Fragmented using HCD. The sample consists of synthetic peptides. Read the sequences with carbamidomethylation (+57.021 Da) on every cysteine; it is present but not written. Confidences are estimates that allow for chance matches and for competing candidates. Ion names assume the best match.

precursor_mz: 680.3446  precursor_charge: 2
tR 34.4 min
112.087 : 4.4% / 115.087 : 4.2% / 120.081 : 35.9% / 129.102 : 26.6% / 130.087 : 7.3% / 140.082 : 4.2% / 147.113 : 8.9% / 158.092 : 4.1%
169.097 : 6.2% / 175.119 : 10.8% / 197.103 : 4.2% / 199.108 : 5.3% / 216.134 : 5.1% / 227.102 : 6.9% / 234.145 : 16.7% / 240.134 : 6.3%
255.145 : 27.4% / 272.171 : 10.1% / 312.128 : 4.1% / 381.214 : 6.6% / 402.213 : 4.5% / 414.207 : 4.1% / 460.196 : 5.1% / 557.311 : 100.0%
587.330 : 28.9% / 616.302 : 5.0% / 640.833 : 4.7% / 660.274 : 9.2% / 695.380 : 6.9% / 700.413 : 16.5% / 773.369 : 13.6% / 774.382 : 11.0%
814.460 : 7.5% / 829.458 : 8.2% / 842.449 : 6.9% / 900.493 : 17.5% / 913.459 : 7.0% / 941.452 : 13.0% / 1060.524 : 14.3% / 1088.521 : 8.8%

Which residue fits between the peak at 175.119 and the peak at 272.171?
For a gap of 97.052, the match is proline (P), with residue mass 97.053.

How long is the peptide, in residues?
12 residues in total.

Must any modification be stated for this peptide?
No reportable modification.

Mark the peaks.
{"y10 2+": 557.311, "F immonium": 120.081, "y5": 587.330, "y2-NH3": 255.145, "y8": 900.493, "y6": 700.413, "a10": 1060.524, "b9": 941.452, "y1": 175.119, "y2": 272.171, "b6": 660.274, "b10": 1088.521, "y7": 829.458, "a9": 913.459, "PA internal": 169.097, "b4": 460.196, "y3-NH3": 402.213, "R-NH3 immonium": 112.087, "y1-NH3": 158.092, "GRAE internal": 414.207}

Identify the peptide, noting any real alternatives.
MDGRAELPAFPR, probability 99%